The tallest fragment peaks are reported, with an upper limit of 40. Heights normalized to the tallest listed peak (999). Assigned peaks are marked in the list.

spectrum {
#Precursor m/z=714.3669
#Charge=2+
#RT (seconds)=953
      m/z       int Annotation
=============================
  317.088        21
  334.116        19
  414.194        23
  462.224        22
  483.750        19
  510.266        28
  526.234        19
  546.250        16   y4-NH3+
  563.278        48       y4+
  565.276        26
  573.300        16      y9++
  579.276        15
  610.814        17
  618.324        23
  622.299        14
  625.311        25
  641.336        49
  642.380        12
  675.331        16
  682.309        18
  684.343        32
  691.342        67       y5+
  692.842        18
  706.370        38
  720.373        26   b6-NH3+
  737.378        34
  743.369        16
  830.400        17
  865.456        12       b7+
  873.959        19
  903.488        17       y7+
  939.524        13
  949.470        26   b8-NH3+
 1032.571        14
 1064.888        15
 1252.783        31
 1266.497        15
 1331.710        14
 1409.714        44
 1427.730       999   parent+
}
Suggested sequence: (+26)-QQNQVLQTKWE
Confidence: 0.40
Also possible: something unlisted (0.60)
Observed mass: 1426.719 Da

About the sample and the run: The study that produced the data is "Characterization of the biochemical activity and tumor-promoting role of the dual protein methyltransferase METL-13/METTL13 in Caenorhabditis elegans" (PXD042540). Taxon: Caenorhabditis elegans. Peptides were produced with Glu-C as the protease.